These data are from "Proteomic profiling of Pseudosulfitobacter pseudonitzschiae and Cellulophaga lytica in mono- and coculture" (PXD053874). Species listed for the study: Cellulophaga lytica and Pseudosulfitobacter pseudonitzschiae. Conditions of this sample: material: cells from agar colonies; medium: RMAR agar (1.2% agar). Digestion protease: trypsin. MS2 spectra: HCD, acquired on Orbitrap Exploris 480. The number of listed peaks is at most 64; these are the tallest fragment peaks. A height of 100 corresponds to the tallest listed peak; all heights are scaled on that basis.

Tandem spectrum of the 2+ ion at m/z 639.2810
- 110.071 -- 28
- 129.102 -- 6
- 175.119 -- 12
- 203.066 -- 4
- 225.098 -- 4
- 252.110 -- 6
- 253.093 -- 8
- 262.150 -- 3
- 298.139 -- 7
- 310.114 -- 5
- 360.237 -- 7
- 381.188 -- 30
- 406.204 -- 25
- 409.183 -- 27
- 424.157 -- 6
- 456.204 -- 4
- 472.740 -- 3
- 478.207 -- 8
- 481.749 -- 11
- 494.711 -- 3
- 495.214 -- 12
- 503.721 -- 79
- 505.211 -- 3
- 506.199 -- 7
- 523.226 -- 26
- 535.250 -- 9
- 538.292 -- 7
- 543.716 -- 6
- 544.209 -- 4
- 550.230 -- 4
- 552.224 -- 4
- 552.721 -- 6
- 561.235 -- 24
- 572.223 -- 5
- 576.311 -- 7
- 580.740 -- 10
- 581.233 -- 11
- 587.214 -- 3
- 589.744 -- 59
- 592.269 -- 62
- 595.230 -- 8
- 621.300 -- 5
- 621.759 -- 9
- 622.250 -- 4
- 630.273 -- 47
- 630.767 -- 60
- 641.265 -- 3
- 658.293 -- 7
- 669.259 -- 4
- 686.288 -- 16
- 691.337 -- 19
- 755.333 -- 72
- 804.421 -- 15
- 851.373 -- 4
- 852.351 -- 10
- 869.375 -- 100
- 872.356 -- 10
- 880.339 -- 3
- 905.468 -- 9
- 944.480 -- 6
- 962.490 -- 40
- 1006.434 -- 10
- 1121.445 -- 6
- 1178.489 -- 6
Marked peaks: y1 +R = 175.119, y2 +S = 262.150, y4 +GS = 406.204, y5 +E = 535.250, y6 +G = 592.269, y7 +Y = 755.333, y8 +N = 869.375, y9 +H = 1006.434, y9^2 = 503.721, y10^2 +D = 561.235, y11 +G = 1178.489, y11^2 = 589.744, b4 = 409.183, b5 +N = 523.226, b6 +Y = 686.288, b8 +GE = 872.356, b11^2 +GSS = 552.224, y8-NH3 = 852.351, y9-H2O^2 = 494.711, y10-NH3^2 = 552.721, y11-H2O^2 = 580.740, y11-NH3^2 = 581.233, b5-H2O = 505.211, b5-NH3 = 506.199, b6-NH3 = 669.259, b11-NH3^2 = 543.716, a2 = 129.102, a4 = 381.188, a6 = 658.293, parent-H2O^2 = 630.273, parent-NH3^2 = 630.767, int DH-CO = 225.098, int HN = 252.110, int DH = 253.093, int GDH = 310.114, int GDHN = 424.157, immonium H = 110.071
Leading candidate: VGDHNYGEGSSR, 0.99
Modifications: none; Monoisotopic mass: 1276.5432 Da; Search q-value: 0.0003; Protein: Aconitate hydratase A (Celly_0466, F0R9H9); Species: Cellulophaga lytica; Neutral mass: 1276.547 Da; Order not shown by the fragments: G9-S10